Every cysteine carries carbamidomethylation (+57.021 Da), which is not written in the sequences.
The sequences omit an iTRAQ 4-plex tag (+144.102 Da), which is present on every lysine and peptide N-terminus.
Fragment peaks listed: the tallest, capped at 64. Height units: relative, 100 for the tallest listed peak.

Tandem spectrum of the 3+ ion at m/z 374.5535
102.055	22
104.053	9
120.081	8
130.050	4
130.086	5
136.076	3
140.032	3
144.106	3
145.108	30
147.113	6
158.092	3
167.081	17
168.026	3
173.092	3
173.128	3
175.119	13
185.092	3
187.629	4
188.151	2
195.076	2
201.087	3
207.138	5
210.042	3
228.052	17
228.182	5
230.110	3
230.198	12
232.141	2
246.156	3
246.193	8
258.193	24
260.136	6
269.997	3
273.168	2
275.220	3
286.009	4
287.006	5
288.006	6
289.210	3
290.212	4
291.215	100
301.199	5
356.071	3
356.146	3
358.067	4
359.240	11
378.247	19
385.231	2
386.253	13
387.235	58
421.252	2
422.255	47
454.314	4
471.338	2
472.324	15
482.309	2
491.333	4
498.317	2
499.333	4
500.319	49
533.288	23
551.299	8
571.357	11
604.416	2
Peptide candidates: {"LELAEMK": "99%"}
Molecular formula: C44[13C]6H88N10[15N]2O14S; Calculated mass: 1120.6406 Da; Explained intensity: 65%; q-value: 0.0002; Protein: c-Myc-binding protein (Mycbp, Q9EQS3)
Fragment ions: 102.055 is E immonium, 104.053 is M immonium, 145.108 is whole tag, 173.092 is AE-CO internal, 201.087 is AE internal, 230.198 is a(1), 258.193 is b(1), 291.215 is y(1), 359.240 is a(2), 387.235 is b(2), 422.255 is y(2), 472.324 is a(3), 482.309 is b(3)-H2O, 500.319 is b(3), 533.288 is y(3)-H2O, 551.299 is y(3), 571.357 is b(4)

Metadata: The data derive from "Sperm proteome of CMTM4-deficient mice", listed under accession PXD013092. The sample originates from Mus musculus. Experimental condition: material: sperm; itraq mix: Cmtm4 knockout and wild type. The protease used was trypsin. Instrument of acquisition: Q Exactive.